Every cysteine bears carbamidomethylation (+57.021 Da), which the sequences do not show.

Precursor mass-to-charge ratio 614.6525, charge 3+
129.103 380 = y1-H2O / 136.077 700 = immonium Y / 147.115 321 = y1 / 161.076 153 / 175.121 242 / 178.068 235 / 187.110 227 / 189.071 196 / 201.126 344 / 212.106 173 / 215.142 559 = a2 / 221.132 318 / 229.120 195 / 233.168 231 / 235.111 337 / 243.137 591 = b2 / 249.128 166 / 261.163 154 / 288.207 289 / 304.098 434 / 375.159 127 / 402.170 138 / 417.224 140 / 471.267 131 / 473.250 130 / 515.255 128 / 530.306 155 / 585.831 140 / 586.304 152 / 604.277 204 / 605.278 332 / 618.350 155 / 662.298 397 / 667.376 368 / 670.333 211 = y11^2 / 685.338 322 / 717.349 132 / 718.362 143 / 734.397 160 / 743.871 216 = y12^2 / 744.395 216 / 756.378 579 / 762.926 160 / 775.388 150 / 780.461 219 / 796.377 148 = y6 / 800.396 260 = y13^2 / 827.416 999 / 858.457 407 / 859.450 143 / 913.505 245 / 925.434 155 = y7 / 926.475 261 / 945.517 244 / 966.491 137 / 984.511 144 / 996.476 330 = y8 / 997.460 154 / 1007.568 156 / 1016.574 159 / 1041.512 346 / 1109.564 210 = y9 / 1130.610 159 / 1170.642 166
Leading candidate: LELFTELAEDKENYK 0.99
Modifications: none; Explained intensity: 25%; Backbone bonds with an ion: 8 of 14; Source protein: Heat shock protein HSP 90-alpha (HSP90AA1, P07900); Observed mass: 1840.936 Da; Peptide ends: one end was not made by the enzyme; Residues the ladder does not order: L1-E2, T5-E6, D10-Y14

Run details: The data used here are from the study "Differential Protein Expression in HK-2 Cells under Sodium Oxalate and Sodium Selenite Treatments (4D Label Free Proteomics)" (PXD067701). The biological material was derived from Homo sapiens. The sample: strain: HK-2; material: cells; treatment: sodium oxalate. Cleaved with trypsin. Run on Q Exactive, fragmented with HCD.